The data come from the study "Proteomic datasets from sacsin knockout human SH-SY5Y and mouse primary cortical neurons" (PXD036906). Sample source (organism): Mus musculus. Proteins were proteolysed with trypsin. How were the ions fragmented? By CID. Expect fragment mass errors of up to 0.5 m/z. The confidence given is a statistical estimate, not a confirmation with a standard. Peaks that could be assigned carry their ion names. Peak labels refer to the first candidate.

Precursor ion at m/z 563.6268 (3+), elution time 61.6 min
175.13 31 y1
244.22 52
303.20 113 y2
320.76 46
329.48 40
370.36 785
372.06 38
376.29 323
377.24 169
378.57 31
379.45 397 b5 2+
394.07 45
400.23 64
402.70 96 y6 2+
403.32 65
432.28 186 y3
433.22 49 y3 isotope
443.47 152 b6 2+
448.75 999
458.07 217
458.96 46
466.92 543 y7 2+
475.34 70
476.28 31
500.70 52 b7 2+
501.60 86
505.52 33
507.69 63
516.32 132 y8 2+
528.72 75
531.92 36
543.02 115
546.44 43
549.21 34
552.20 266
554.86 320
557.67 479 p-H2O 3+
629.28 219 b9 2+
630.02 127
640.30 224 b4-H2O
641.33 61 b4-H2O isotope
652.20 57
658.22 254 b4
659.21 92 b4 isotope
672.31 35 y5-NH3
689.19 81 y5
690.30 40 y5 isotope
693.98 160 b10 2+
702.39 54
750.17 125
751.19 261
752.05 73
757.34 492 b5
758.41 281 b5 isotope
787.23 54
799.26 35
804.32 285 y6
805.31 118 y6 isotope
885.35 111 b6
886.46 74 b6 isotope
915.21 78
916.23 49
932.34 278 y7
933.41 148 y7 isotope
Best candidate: (tmt)-LDVTVQDQEEQR (near certain)
Modified residues: a TMT 6/10/11-plex tag on the N-terminus
Elemental formula: C67[13C]4H118N19[15N]O27
Mass error: +0.3 ppm
Intensity explained: 51%
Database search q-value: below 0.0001
Source protein: Ethanolamine kinase 1 (Etnk1, Q9D4V0)
Location: 17-28
Residues whose order the peaks leave open: L1-T4, Q8-E9